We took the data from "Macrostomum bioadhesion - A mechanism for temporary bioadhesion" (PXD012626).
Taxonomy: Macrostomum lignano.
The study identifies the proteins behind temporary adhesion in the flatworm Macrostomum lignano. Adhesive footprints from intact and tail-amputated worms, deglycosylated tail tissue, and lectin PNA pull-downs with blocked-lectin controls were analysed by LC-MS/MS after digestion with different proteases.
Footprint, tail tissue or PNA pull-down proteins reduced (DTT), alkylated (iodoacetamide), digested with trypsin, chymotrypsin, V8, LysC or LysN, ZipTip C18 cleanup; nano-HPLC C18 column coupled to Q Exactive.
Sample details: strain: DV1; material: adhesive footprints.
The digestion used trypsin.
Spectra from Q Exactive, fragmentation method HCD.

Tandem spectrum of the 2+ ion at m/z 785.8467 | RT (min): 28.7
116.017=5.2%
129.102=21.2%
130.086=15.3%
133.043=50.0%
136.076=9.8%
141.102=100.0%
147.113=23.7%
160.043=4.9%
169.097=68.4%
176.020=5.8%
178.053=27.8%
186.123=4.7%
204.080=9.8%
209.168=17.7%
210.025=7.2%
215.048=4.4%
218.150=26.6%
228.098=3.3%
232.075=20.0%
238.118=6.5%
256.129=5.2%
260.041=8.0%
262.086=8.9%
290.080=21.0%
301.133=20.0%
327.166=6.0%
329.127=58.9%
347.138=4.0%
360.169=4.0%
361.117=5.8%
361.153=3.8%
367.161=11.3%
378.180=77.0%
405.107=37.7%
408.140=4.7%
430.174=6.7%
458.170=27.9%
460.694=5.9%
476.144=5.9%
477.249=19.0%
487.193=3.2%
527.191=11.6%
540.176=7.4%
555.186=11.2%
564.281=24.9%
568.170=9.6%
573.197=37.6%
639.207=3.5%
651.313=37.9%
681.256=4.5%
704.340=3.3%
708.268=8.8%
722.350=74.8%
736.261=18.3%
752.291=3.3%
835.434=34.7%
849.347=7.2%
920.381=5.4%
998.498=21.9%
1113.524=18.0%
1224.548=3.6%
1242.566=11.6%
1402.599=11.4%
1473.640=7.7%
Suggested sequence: PAC[Carbamidomethyl]EDYIASSVC[Carbamidomethyl]AK [0.99]
Molecular formula: C65H103N17O24S2
Monoisotopic mass: 1569.6803 Da
Precursor error: -0.9 ppm
Cleavages seen: 13 of 13
Source protein: VWFA domain-containing protein (BOX15_Mlig022224g1, A0A267GJ37)
Location: 1127-1140
Species: Macrostomum lignano
Observed mass: 1569.679 Da
Stretches of unproven order: none
Assignments: 129.102 -> y1-H2O, 130.086 -> y1-NH3, 133.043 -> immonium C(cam), 136.076 -> immonium Y, 141.102 -> a2, 147.113 -> y1, 169.097 -> b2, 204.080 -> internal AC[Carbamidomethyl]-CO, 218.150 -> y2, 232.075 -> internal AC[Carbamidomethyl], 262.086 -> internal C[Carbamidomethyl]E-CO, 290.080 -> internal C[Carbamidomethyl]E, 301.133 -> a3, 329.127 -> b3, 347.138 -> internal SVC[Carbamidomethyl], 360.169 -> y3-H2O, 361.117 -> internal AC[Carbamidomethyl]E, 361.153 -> y3-NH3, 378.180 -> y3, 405.107 -> internal C[Carbamidomethyl]ED, 408.140 -> internal EDY, 430.174 -> a4, 458.170 -> b4, 476.144 -> internal AC[Carbamidomethyl]ED, 477.249 -> y4, 555.186 -> b5-H2O, 564.281 -> y5, 568.170 -> internal C[Carbamidomethyl]EDY, 573.197 -> b5, 651.313 -> y6, 704.340 -> y7-H2O, 708.268 -> a6, 722.350 -> y7, 736.261 -> b6, 835.434 -> y8, 849.347 -> b7, 920.381 -> b8, 998.498 -> y9, 1113.524 -> y10, 1224.548 -> y11-H2O, 1242.566 -> y11, 1402.599 -> y12, 1473.640 -> y13